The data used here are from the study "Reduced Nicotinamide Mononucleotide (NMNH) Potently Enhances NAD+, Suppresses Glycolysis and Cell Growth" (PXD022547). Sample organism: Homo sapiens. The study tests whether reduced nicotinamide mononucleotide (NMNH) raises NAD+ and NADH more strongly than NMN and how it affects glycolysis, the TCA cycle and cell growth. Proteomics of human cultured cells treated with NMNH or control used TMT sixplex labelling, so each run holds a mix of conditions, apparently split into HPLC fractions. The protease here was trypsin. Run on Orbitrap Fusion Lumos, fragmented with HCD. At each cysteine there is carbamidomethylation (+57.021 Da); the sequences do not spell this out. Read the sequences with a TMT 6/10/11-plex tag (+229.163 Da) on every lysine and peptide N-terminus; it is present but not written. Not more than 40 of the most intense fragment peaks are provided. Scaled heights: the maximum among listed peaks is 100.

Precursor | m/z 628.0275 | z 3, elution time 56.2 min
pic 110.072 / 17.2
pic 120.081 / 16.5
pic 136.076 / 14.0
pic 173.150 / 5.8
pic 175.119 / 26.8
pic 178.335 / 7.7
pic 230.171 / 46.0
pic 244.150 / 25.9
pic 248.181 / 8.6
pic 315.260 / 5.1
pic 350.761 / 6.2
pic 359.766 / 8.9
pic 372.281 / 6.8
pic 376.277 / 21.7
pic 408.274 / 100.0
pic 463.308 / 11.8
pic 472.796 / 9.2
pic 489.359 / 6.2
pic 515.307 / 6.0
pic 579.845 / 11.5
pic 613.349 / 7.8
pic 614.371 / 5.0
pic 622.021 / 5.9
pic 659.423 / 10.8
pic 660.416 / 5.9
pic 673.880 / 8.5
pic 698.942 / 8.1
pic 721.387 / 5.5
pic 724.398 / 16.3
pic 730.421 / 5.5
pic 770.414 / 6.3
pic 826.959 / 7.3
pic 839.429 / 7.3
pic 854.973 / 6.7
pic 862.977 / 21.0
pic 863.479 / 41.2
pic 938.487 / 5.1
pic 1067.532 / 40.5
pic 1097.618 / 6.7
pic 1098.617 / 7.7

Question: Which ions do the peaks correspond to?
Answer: 175.12 (y(1) +R), 724.40 (y(6)), 839.43 (y(7) +D), 938.49 (y(8) +V), 1067.53 (y(9) +E), 770.41 (y(11) 2+ +KN[+0.9840]), 350.76 (b(2) 2+ +IK), 408.27 (b(3) 2+ +N[+0.9840]), 472.80 (b(4) 2+ +E), 579.85 (b(6) 2+ +VD), 673.88 (b(8) 2+ +ST), 730.42 (b(9) 2+ +L), 315.26 (a(1)), 622.02 (parent-H2O 3+), 120.08 (imm(F)), 230.17 (whole tag)

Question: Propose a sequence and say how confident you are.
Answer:
1. IKN[+0.9840]EVDSTLTFR, 0.99